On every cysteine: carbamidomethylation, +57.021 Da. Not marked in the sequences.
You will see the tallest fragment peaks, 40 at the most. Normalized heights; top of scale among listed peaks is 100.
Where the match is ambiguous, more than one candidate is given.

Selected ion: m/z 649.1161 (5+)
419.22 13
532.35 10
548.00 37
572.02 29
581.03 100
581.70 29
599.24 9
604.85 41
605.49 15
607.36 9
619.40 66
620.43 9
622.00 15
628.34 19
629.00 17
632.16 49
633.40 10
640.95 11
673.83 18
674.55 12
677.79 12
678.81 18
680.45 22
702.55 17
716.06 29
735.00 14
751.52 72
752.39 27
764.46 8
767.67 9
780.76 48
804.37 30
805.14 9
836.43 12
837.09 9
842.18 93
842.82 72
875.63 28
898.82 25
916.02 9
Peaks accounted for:
419.22,y3
532.35,y4
619.40,y5
716.06,y14(2+)
751.52,y15(2+)
622.00,b12(2+)
764.46,b15(2+)
548.00,b16(3+)
581.03,b17(3+)
604.85,b18(3+)
780.76,b24(3+)
842.18,b26(3+)
620.43,y5 iso1
Proposed peptide: HGGPADEERHVGDLGNVAAGKDGVANVSIEDR (confidence 0.90)
Mods: none
Molecular formula: C133H213N45O50
Explained intensity: 50%
Bonds covered: 10 of 31
Stretches of unproven order: H1-G12, D13-G15, A19-V24, A25-N26, E30-R32

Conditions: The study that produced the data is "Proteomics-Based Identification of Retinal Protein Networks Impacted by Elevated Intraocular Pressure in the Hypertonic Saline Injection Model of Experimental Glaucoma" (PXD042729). The sample comes from Rattus norvegicus. Digested with trypsin. Run on LTQ Orbitrap Velos. Fragment m/z values are accurate only to about 0.5.